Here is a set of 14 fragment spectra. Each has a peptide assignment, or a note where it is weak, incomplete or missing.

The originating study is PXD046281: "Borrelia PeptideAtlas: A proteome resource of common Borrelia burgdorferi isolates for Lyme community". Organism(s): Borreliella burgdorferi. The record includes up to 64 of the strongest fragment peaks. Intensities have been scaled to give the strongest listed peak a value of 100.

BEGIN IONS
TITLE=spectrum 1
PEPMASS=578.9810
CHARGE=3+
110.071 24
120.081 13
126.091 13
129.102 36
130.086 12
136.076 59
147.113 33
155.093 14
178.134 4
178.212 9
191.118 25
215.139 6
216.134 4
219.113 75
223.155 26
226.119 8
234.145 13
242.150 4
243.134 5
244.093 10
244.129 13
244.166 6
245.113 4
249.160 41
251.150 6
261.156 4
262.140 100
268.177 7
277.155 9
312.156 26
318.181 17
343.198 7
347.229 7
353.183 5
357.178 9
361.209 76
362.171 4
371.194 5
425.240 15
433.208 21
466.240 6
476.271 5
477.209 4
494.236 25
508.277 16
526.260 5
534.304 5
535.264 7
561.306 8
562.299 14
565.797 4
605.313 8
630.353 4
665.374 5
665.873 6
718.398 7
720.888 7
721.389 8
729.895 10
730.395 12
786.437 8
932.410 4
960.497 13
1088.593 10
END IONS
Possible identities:
  (ac)-YLEAKKNQIEELSK 90%
  YLEAK(ac)KNQIEELSK 5%
Too few site-determining ions to place the modification firmly.
Matched peaks (first sequence): {"y1": 147.113, "y2": 234.145, "y3": 347.229, "y4": 476.271, "y5": 605.313, "y6": 718.398, "y8": 960.497, "y9": 1088.593, "y1-H2O": 129.102, "y1-NH3": 130.086, "y2-H2O": 216.134, "imm(Y)": 136.076}

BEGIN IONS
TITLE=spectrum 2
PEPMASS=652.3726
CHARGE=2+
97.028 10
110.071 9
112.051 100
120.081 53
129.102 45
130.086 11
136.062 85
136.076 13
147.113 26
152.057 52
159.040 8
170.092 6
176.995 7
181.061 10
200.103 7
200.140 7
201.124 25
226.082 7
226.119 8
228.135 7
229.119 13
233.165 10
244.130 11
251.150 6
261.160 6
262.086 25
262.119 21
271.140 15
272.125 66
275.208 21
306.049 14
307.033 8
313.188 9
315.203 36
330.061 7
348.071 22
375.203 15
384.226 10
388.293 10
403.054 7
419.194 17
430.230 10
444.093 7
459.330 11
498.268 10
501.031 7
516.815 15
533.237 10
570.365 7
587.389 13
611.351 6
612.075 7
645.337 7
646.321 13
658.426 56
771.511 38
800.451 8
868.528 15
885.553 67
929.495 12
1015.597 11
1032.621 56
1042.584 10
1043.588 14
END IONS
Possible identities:
  (ac)-DIFNLAQALKK with an M+1 precursor 90%
Matched peaks: {"y1": 147.113, "y2": 275.208, "y3": 388.293, "y4": 459.330, "y5": 587.389, "y6": 658.426, "y7": 771.511, "y8": 885.553, "y9": 1032.621, "y9++": 516.815, "y1-H2O": 129.102, "y1-NH3": 130.086, "y5-NH3": 570.365, "y8-NH3": 868.528, "y9-NH3": 1015.597, "internal AQA": 271.140, "internal LAQ": 313.188, "internal IFN": 375.203, "internal LAQA": 384.226, "imm(F)": 120.081}

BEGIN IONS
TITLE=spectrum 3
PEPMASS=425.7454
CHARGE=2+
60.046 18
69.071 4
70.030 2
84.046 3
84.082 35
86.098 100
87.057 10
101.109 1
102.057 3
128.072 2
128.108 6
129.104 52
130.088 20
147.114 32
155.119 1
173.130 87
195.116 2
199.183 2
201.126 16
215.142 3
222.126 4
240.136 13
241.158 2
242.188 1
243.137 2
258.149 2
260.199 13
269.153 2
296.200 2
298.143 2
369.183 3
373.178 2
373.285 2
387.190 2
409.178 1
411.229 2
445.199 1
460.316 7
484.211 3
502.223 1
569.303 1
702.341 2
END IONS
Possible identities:
  EIM(ox)SLLK with an M+1 precursor 99%
Matched peaks: {"y1": 147.114, "y2": 260.199, "y3": 373.285, "y4": 460.316, "b2": 243.137, "y1-H2O": 129.104, "y1-NH3": 130.088, "y2-H2O": 242.188, "a1": 102.057, "a2": 215.142, "imm(S)": 60.046, "imm(E-H2O)": 84.046, "imm(K-NH3)": 84.082, "imm(L/I)": 86.098, "imm(K)": 101.109}

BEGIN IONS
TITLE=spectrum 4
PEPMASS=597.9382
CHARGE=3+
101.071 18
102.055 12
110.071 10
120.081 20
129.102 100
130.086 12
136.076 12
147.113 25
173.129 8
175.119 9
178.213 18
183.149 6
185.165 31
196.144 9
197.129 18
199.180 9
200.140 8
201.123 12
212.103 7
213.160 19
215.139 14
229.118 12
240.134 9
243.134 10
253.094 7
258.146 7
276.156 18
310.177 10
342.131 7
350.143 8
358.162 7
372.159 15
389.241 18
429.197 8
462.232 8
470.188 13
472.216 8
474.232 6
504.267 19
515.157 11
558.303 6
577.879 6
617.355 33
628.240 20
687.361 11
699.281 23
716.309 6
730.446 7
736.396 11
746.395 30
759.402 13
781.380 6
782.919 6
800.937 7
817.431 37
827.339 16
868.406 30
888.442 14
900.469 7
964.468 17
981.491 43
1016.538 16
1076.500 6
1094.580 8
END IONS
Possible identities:
  N(deam)M(ox)HDLAQM(ox)AEIDLEK with an M+1 precursor 99%
Matched peaks: {"y1": 147.113, "y2": 276.156, "y3": 389.241, "y4": 504.267, "y5": 617.355, "y6": 746.395, "y7": 817.431, "y8": 964.468, "b4": 515.157, "b5": 628.240, "b6": 699.281, "b6++": 350.143, "b7": 827.339, "y1-H2O": 129.102, "y1-NH3": 130.086, "y2-H2O": 258.146, "y8-CH4SO": 900.469, "internal EID": 358.162, "internal AEID": 429.197, "imm(Q)": 101.071, "imm(E)": 102.055, "imm(H)": 110.071}

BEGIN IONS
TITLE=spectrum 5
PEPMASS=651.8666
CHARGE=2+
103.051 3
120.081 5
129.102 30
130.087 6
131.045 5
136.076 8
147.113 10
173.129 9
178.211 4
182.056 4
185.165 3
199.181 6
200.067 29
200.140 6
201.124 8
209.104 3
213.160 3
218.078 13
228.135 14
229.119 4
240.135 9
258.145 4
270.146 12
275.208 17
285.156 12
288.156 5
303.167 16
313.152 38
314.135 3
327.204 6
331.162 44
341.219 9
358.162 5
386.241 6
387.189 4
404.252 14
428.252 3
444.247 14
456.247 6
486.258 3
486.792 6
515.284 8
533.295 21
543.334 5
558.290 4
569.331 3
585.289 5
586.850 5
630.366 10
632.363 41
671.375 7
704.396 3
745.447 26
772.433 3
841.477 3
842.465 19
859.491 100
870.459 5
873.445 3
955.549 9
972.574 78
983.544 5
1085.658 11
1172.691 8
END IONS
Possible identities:
  (ac)-SSLLNIVEEKK with an M+1 precursor 90%
Matched peaks: {"y1": 147.113, "y2": 275.208, "y3": 404.252, "y4": 533.295, "y5": 632.363, "y6": 745.447, "y7": 859.491, "y8": 972.574, "y8++": 486.792, "y9": 1085.658, "y9++": 543.334, "y10": 1172.691, "y10++": 586.850, "y1-H2O": 129.102, "y1-NH3": 130.087, "y3-H2O": 386.241, "y4-H2O": 515.284, "y7-H2O": 841.477, "y7-NH3": 842.465, "y8-NH3": 955.549, "internal SL-CO": 173.129, "internal IV-CO": 185.165, "internal LN-CO": 200.140, "internal SL": 201.124, "internal IV": 213.160, "internal LN": 228.135, "internal VE": 229.119, "internal EK-H2O": 240.135, "internal EK": 258.145, "internal NIV": 327.204, "internal LLN": 341.219, "internal VEE": 358.162, "internal EEK": 387.189, "internal SLLN": 428.252, "internal NIVE": 456.247, "internal VEEK": 486.258}

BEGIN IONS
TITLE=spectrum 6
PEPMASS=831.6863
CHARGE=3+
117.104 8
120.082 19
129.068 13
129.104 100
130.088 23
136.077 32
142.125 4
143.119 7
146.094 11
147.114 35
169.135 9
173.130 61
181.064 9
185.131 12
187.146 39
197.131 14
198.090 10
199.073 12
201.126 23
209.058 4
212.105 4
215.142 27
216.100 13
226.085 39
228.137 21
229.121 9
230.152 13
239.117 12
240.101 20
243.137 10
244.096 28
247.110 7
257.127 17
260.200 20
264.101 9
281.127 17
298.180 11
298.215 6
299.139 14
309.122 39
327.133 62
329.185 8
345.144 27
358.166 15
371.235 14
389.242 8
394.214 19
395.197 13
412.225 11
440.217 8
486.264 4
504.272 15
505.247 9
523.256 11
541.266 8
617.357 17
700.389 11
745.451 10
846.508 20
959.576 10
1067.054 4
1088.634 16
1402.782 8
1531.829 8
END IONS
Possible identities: unassigned

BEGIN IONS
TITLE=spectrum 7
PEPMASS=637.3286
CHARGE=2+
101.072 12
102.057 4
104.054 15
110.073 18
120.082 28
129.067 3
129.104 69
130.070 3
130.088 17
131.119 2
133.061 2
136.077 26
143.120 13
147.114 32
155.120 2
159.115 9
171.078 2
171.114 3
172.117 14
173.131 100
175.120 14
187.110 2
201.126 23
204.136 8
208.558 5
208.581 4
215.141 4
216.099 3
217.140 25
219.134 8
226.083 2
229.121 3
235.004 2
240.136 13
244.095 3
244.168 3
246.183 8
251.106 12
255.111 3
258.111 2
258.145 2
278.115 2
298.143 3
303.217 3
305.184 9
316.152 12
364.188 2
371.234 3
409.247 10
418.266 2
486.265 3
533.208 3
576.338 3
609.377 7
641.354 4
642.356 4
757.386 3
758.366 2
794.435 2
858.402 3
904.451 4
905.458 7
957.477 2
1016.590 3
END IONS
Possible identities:
  SLDYNASIYVK with an M+1 precursor 85%
Matched peaks: {"y1": 147.114, "y2": 246.183, "y3": 409.247, "y5": 609.377, "y5++": 305.184, "y7": 794.435, "b2": 201.126, "b3": 316.152, "y1-H2O": 129.104, "y1-NH3": 130.088, "b3-H2O": 298.143, "a2": 173.131, "internal LD": 229.121, "internal YN": 278.115, "internal SIY": 364.188, "imm(Y)": 136.077}

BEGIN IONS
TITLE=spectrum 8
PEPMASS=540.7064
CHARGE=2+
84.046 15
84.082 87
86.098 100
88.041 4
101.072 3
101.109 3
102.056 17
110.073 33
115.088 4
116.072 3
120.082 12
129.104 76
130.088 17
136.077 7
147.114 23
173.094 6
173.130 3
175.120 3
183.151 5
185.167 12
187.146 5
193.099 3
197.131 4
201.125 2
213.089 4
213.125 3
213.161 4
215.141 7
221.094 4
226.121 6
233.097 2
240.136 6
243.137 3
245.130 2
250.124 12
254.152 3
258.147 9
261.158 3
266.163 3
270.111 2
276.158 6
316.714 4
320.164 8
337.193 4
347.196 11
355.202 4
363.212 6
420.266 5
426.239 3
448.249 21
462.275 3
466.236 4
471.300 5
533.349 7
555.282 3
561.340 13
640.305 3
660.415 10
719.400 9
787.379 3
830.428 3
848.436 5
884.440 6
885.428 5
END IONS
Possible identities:
  KEIS(ph)N(deam)S(ph)NK 90%
Matched peaks: {"y1": 147.114, "y2": 261.158, "b2": 258.147, "y1-H2O": 129.104, "y1-NH3": 130.088, "b2-H2O": 240.136, "b5-H3PO4": 555.282, "a1": 101.109, "imm(E-H2O)": 84.046, "imm(K-NH3)": 84.082, "imm(L/I)": 86.098, "imm(E)": 102.056}

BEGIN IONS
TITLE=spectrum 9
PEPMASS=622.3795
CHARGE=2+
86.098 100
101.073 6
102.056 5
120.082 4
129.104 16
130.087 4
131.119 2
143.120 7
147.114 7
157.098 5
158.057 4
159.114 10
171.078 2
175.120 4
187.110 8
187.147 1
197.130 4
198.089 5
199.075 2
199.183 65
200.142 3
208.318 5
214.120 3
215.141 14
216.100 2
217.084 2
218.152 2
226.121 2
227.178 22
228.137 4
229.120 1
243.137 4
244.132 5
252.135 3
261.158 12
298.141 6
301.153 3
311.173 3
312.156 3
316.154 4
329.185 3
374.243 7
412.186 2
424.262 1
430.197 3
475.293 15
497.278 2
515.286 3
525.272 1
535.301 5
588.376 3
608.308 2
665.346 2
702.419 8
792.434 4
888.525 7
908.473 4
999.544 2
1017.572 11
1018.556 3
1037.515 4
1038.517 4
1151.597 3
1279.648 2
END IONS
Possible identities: unknown

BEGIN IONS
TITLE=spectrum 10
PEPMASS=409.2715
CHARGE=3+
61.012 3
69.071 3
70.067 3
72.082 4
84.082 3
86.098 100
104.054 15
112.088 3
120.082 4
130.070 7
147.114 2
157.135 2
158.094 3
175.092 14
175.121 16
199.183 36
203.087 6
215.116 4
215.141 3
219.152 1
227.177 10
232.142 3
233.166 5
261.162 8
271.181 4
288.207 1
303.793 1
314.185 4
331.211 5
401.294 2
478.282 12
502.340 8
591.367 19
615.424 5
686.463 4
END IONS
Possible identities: no reliable match

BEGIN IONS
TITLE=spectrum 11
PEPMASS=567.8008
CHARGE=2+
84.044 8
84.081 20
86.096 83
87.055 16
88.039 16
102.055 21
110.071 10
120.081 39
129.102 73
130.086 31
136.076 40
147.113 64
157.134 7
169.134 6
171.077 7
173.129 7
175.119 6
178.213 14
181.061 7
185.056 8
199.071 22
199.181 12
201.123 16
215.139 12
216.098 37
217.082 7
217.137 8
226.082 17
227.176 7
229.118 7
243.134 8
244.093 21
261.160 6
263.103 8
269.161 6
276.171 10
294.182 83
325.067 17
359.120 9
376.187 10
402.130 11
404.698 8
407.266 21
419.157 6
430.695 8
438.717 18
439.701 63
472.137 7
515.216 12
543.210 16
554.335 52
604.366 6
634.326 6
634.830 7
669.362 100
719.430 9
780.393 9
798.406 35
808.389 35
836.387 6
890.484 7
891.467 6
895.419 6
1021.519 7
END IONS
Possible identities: none found

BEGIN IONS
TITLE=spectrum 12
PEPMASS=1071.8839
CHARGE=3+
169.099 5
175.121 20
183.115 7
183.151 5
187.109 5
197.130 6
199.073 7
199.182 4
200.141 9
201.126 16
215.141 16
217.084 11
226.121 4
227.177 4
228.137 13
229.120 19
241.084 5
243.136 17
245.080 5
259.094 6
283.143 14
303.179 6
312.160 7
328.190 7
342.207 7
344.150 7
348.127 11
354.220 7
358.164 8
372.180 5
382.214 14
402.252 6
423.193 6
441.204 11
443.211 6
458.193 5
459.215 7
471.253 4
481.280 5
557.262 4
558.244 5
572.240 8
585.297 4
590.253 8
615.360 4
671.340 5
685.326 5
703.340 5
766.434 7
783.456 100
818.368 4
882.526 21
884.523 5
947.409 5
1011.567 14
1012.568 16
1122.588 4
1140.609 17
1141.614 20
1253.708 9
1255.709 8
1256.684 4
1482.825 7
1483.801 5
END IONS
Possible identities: unassigned

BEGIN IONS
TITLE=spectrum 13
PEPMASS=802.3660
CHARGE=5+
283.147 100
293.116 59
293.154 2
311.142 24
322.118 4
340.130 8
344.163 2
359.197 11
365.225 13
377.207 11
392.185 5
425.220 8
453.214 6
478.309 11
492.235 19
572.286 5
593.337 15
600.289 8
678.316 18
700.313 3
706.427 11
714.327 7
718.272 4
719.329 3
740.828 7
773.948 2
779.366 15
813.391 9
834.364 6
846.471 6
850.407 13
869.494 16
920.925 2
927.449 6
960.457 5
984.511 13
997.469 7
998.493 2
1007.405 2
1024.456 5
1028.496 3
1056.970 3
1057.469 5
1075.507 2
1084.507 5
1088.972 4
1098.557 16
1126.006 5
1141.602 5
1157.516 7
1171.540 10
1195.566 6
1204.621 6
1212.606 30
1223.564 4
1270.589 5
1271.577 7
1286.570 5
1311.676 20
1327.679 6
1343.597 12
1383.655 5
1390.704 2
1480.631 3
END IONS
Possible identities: no confident match

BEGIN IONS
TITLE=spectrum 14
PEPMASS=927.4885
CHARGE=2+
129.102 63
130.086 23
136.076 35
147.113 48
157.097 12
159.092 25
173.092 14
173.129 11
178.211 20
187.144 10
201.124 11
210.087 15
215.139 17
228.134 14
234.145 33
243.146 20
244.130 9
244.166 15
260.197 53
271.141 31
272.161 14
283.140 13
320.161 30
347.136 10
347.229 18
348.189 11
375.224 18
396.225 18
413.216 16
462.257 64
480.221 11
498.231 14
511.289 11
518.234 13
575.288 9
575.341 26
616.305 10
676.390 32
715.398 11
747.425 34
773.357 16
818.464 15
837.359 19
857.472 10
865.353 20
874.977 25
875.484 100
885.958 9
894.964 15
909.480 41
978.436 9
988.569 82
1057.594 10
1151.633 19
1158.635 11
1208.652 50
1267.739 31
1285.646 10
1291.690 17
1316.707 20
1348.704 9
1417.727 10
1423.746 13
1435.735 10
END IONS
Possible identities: no reliable match